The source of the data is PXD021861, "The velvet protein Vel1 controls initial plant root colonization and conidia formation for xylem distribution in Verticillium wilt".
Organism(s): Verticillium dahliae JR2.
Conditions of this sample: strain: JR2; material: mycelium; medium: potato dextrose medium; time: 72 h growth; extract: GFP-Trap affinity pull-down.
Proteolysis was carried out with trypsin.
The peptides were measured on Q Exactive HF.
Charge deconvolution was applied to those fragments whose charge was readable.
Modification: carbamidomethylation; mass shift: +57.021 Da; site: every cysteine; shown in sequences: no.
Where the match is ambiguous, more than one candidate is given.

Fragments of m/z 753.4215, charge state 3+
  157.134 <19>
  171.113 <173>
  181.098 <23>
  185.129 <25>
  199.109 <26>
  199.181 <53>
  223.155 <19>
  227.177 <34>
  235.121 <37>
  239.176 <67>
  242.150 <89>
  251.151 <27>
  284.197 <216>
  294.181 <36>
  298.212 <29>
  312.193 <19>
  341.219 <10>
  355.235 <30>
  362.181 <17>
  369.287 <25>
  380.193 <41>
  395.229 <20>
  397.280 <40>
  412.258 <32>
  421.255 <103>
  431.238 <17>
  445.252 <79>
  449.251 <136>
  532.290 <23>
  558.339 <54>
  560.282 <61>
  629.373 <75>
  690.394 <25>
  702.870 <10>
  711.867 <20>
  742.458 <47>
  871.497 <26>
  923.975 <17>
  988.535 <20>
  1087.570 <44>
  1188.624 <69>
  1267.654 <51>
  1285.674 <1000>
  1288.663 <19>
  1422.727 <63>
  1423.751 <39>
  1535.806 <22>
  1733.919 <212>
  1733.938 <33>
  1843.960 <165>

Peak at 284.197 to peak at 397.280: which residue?
The gap comes to 113.083. The residue that fits is leucine or isoleucine (L/I), residue mass 113.084.

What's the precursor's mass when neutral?
Neutral mass: 2257.243 Da; formula: (m/z − 1.00728) × 3.

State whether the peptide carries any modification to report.
No, nothing to report.

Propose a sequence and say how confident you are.
VAILQPTLHPTSEELAIGNVR - 99%

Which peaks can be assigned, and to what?
445.25: y4 | 558.34: y5 | 629.37: y6 | 742.46: y7 | 871.50: y8 | 1087.57: y10 | 1188.62: y11 | 1285.67: y12 | 1422.73: y13 | 711.87: y13^2 | 1535.81: y14 | 1733.92: y16 | 171.11: b2 | 284.20: b3 | 397.28: b4 | 1267.65: y12-H2O | 702.87: y13-H2O^2 | 1843.96: y17-H2O | 369.29: a4 | 157.13: internal AI-CO | 181.10: internal PT-H2O | 185.13: internal AI | 199.11: internal PT | 199.18: internal IL-CO | 223.16: internal LH-CO | 227.18: internal IL | 235.12: internal HP | 242.15: internal LQ | 251.15: internal LH | 294.18: internal PTL-H2O | 298.21: internal AIL | 312.19: internal PTL | 355.24: internal ILQ | 449.25: internal PTLH

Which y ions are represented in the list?
y4, y5, y6, y7, y8, y10, y11, y12, y13, y14 and y16.

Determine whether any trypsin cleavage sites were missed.
No.

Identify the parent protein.
Small COPII coat GTPase SAR1 (BJF96_g3342, A0A2J8C9B0), residues 45 to 65.